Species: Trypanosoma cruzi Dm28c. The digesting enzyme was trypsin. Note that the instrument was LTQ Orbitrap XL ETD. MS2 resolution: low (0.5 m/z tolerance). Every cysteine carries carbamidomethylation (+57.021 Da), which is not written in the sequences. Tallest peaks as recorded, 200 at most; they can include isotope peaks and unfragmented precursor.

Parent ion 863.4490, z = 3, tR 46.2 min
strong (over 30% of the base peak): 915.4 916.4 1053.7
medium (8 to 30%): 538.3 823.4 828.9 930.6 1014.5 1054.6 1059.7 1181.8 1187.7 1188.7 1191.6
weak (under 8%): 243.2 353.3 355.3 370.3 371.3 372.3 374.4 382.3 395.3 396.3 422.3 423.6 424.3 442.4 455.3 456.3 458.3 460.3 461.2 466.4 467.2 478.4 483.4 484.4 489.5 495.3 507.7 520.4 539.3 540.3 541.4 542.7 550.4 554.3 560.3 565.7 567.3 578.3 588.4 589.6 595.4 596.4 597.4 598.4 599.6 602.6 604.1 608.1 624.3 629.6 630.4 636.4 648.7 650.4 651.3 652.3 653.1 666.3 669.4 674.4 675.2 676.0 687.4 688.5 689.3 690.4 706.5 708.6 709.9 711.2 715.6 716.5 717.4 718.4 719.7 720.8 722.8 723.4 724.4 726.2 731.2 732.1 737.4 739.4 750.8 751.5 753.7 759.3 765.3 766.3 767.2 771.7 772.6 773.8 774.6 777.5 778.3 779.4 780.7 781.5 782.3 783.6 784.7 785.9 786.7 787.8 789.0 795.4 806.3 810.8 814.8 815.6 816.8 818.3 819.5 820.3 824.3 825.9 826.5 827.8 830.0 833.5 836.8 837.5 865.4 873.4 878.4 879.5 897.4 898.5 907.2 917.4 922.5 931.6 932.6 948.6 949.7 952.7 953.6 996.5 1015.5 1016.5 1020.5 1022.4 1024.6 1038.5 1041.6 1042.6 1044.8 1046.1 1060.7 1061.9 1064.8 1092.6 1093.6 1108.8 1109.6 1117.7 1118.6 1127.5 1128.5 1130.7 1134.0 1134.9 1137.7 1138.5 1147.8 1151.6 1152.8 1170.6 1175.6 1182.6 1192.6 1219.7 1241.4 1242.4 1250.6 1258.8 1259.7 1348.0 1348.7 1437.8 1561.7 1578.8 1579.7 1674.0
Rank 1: LIGAQPNEEKAPVNIVPENDGEVR
Estimated probability: 99%
Modified residues: none
Molecular formula: C111H182N32O39
Share of listed intensity explained: 39%
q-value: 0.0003
Measured neutral mass: 2587.325 Da
Order taken from the database: G3-A4, P6-E8, E9-A11, P12-V13, N19-D20, G21-R24
Interpreted peaks: 460.3 y4 | 689.3 y6 | 818.3 y7 | 915.4 y8 | 1014.5 y9 | 1127.5 y10 | 1053.7 y19²⁺ | 1117.7 y20²⁺ | 1181.8 y22²⁺ | 483.4 b5 | 823.4 b8 | 1151.6 b11 | 674.4 b13²⁺ | 1674.0 b16 | 837.5 b16²⁺ | 828.9 b16-NH3²⁺ or b16-H2O²⁺ | 690.4 y6 M+1 | 824.3 b8 M+1 | 916.4 y8 M+1 | 1015.5 y9 M+1 | 1128.5 y10 M+1 | 1152.8 b11 M+1